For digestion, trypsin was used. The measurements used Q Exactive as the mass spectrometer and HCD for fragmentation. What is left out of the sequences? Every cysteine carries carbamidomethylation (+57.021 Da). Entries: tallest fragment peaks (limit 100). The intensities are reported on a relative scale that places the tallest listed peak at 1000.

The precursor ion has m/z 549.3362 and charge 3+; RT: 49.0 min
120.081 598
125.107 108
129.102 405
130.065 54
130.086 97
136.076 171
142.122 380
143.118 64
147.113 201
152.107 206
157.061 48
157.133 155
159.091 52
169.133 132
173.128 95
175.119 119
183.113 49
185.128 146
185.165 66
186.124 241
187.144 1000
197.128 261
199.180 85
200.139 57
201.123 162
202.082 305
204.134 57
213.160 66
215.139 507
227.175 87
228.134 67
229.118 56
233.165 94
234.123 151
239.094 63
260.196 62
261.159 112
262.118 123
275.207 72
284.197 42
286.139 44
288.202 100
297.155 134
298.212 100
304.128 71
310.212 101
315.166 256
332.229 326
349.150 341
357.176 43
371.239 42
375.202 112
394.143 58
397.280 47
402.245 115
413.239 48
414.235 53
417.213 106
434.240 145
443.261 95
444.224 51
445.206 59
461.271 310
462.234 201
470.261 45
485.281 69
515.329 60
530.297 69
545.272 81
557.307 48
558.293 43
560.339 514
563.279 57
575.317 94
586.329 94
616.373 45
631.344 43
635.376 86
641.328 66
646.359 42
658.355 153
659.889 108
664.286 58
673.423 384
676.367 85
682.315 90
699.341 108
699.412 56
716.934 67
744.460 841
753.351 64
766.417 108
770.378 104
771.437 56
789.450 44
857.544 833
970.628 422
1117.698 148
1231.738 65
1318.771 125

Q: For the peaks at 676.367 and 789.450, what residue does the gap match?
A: The residue matching the gap of 113.083 is leucine or isoleucine (L/I), residue mass 113.084.

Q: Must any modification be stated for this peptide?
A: No modifications to list.

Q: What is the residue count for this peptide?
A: The peptide is 15 residues long.

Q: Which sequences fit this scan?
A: LTLSNFLLAIVEGKK
Match confidence: 99%

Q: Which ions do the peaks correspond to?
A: y1 147.113; y2 275.207; y3 332.229; y4 461.271; y5 560.339; y6 673.423; y7 744.460; y8 857.544; y9 970.628; y10 1117.698; y11 1231.738; y11^2+ 616.373; y12 1318.771; y12^2+ 659.889; b2 215.139; b6 676.367; b7 789.450; y1-H2O 129.102; y1-NH3 130.086; y4-H2O 443.261; b2-H2O 197.128; b3-H2O 310.212; b6-H2O 658.355; b7-H2O 771.437; a2 187.144; int. LA-CO 157.133; int. LS-CO 173.128; int. LS-H2O 183.113; int. LA 185.128; int. IV-CO 185.165; int. GK 186.124; int. LL-CO 199.180; int. LS 201.123; int. SN 202.082; int. IV 213.160; int. LL 227.175; int. VE 229.118; int. FL-CO 233.165; int. NF-CO 234.123; int. FL 261.159; int. NF 262.118; int. AIV 284.197; int. VEG 286.139; int. LSN-H2O 297.155; int. LLA 298.212; int. LSN 315.166; int. SNF 349.150; int. NFL 375.202; int. LAIV 397.280; int. AIVE 413.239; int. VEGK 414.235; int. LSNF 462.234; F immonium 120.081

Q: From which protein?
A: DAK2 domain protein (COPRO5265_0277, B5Y797, Coprothermobacter proteolyticus), residues 106 to 120.

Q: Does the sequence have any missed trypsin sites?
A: 1 (after K14).

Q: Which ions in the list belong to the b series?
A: b2, b6 and b7.